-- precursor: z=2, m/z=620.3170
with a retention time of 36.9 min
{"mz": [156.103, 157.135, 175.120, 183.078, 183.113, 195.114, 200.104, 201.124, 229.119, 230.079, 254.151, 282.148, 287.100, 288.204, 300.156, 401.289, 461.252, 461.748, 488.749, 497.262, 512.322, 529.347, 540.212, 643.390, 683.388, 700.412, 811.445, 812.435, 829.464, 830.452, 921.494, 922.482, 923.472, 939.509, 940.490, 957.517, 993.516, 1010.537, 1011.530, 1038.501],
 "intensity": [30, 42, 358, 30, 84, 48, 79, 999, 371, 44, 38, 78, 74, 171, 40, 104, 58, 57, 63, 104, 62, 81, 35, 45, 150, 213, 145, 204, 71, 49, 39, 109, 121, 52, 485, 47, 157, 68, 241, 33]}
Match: DLAQEGNE(-h2o)IIR (0.90)
Modified residues: dehydration on E8
Monoisotopic mass: 1238.6255 Da
Error: -4.9 ppm
Bond coverage: 8 of 10
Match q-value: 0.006
Measured neutral mass: 1238.619 Da
Peak annotations: 175.120 = y1, 288.204 = y2, 401.289 = y3, 512.322 = y4, 683.388 = y6, 812.435 = y7, 940.490 = y8, 1011.530 = y9, 229.119 = b2, 300.156 = b3, 922.482 = y8-H2O, 461.748 = y8-H2O^2, 993.516 = y9-H2O, 497.262 = y9-H2O^2, 282.148 = b3-H2O, 201.124 = a2, 200.104 = AQ internal

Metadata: Proteins were digested with trypsin. The data were collected using HCD fragmentation.